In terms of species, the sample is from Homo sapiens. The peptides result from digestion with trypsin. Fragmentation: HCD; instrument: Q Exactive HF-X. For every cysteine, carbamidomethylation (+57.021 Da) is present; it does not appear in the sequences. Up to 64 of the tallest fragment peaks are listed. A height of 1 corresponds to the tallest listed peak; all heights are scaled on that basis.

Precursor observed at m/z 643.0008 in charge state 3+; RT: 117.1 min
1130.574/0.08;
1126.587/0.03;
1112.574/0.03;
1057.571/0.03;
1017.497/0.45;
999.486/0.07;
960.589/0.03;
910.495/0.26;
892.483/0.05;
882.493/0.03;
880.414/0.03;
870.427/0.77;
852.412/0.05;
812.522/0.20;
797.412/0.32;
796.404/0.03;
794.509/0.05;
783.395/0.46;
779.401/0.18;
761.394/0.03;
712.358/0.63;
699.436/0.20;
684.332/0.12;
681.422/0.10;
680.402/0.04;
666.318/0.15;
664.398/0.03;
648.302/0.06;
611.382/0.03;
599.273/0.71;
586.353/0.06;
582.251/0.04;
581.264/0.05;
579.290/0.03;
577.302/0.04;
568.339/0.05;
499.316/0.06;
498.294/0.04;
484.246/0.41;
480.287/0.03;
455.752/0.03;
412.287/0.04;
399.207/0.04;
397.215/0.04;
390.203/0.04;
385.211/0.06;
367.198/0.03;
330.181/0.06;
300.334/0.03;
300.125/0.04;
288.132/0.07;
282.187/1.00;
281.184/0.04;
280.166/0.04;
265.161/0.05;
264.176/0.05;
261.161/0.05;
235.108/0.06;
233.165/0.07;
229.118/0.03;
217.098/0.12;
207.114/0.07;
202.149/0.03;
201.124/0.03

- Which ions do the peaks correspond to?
  282.187 is y2; 870.427 is y8; 599.273 is y5; 712.358 is y6; 783.395 is y7; 1017.497 is y9; 484.246 is y4; 797.412 is b7; 910.495 is b8; 699.436 is b7-H3PO4; 812.522 is b8-H3PO4; 779.401 is b7-H2O; 666.318 is b6-H2O; 684.332 is b6; 217.098 is int. FS-H2O; 1130.574 is y10; 233.165 is int. LF-CO; 207.114 is int. FS-CO; 999.486 is y9-H2O; 586.353 is b6-H3PO4; 235.108 is int. FS; 499.316 is b5-H3PO4; 385.211 is int. PLSS; 852.412 is y8-H2O; 264.176 is y2-H2O; 581.264 is y5-H2O; 892.483 is b8-H2O; 261.161 is int. LF; 265.161 is y2-NH3; 300.125 is b2; 582.251 is y5-NH3; 397.215 is y3; 390.203 is b7-H2O²⁺; 412.287 is b4-H3PO4; 399.207 is b7²⁺; 498.294 is int. PLSSI; 1057.571 is b9; 201.124 is int. LS; 202.149 is b2-H3PO4; 1126.587 is b10-H2O; 229.118 is int. LD; 455.752 is b8²⁺; 1112.574 is y10-H2O; 579.290 is b5-H2O

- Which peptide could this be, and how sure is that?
  K(+4.03)S(+79.97)PLSSILFSALDSDTR(+6.02)
Confidence: near certain, 98%
Other contenders: none found